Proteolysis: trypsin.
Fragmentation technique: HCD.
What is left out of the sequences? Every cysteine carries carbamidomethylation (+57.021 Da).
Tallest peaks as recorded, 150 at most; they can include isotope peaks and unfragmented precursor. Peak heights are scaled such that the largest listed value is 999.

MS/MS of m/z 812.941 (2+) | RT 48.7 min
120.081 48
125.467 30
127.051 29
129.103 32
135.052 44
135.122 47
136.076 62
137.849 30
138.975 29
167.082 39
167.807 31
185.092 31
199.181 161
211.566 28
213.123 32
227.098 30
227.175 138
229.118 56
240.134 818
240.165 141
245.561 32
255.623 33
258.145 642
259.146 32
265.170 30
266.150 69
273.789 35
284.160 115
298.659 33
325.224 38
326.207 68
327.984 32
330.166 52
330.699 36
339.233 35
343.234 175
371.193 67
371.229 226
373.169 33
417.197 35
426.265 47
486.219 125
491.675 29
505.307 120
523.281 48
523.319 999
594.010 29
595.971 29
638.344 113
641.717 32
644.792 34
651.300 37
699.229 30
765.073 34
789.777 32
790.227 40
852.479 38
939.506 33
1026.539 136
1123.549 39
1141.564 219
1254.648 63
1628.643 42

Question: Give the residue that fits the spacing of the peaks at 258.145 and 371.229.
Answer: That is a gap of 113.084, so it matches leucine or isoleucine (L/I) (residue mass 113.084).

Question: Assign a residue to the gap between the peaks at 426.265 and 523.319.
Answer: A residue mass of 97.053, that of proline (P), matches the observed gap of 97.054.

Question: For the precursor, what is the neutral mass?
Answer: 1623.867 Da. Working: subtract the proton mass 1.00728 from the m/z, then multiply by 2.

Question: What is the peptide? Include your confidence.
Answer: GSLLIDSSTIDPSVSK[Label:13C(6)]
Probability: 0.99
Also possible: none

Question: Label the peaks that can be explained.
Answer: 523.319: y5, 240.134: b3-H2O, 258.145: b3, 371.229: b4, 1141.564: y11, 343.234: a4, 199.181: internal LL-CO, 240.165: y2, 227.175: internal LL, 1026.539: y10, 505.307: y5-H2O, 284.160: internal PSV, 638.344: y6, 266.150: internal PSV-H2O, 371.193: internal PSVS, 1254.648: y12, 229.118: internal ID, 330.166: internal TID, 135.122: y1-H2O, 426.265: y4, 167.082: internal PS-H2O, 1123.549: y11-H2O, 852.479: y8, 417.197: internal STID, 339.233: y3, 939.506: y9, 259.146: b3 M+1, 185.092: internal PS, 127.051: b2-H2O

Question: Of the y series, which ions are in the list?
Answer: y2, y3, y4, y5, y6, y8, y9, y10, y11 and y12.